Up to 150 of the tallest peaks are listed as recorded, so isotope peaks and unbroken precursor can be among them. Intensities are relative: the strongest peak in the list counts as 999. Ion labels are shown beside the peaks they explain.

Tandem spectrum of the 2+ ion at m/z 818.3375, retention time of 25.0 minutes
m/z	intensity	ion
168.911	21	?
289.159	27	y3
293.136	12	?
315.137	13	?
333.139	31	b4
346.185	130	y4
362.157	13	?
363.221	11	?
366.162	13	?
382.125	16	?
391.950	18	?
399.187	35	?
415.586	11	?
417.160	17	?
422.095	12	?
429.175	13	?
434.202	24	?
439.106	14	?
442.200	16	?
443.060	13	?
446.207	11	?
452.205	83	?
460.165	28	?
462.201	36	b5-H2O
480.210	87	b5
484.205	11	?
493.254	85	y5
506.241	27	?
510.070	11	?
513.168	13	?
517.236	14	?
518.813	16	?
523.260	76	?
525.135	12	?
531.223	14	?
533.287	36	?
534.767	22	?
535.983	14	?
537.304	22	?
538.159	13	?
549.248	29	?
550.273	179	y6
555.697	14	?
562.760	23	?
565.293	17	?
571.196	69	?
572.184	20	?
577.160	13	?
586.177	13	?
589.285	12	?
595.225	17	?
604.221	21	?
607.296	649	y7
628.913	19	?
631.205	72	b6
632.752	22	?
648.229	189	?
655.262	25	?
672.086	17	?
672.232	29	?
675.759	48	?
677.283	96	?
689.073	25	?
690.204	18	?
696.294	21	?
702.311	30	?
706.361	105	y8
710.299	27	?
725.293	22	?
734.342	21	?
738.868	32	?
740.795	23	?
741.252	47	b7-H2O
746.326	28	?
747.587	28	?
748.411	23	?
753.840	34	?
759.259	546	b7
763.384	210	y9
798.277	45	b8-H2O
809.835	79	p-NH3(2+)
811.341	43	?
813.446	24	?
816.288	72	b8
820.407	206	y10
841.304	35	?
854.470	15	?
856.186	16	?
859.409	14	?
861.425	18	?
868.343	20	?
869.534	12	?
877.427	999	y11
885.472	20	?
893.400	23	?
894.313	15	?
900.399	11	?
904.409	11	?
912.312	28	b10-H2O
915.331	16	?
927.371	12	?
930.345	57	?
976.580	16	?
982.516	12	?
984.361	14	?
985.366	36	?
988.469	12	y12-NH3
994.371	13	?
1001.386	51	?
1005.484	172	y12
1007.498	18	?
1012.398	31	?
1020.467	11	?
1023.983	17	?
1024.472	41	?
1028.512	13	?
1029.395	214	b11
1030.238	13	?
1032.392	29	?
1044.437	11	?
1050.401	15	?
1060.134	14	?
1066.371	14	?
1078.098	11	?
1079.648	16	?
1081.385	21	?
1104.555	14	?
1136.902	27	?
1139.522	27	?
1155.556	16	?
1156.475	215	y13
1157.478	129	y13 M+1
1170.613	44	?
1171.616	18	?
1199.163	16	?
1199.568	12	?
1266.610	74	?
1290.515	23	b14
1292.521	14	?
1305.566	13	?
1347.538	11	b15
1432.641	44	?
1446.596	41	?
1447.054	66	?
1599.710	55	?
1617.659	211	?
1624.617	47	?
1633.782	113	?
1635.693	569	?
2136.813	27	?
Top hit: STSGFC[Trioxidation]QGGGVGGFGGGR
Confidence: highly likely, 90%
Mods: trioxidation on C6
Chemical formula: C65H98N22O26S
Theoretical neutral mass: 1634.6743 Da
Measured neutral mass: 1634.660 Da
Order not shown by the fragments: S1-G4, G16-R18

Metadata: The proteins underwent trypsin digestion. Acquisition instrument: timsTOF Pro.